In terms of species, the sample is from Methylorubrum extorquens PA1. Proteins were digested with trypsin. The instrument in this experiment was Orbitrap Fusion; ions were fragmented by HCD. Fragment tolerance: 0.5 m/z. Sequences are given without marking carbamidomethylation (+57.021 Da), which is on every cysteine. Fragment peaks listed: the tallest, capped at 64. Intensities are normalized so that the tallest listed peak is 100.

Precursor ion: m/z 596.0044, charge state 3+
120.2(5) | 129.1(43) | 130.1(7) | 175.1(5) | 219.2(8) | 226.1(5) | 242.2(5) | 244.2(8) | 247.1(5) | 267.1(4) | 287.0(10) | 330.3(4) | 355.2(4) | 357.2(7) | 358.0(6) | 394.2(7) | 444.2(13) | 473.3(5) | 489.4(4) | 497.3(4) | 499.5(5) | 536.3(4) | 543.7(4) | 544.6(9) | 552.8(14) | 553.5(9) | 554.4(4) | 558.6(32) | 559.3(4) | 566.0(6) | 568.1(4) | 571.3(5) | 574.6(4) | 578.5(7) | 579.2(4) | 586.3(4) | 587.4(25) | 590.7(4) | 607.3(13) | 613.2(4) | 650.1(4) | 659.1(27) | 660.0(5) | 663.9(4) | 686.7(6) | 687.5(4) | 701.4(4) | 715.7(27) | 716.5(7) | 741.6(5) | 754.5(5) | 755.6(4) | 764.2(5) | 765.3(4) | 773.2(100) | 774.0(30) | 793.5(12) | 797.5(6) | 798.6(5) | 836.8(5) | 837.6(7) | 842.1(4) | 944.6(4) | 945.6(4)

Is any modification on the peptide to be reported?
No modification to report.

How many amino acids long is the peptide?
16 residues in total.

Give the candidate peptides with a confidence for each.
IKDIEGGPQFLSGLRR 0.98

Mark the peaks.
imm F at 120.2; y1 at 175.1; b2 at 242.2; y3 at 444.2; y15(3+) at 558.6; y10(2+) at 566.0; y12(2+) at 659.1; y6 at 701.4; y13(2+) at 715.7; y14(2+) at 773.2; b8-NH3 at 793.5

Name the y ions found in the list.
y1, y3, y6, y10, y12, y13, y14 and y15.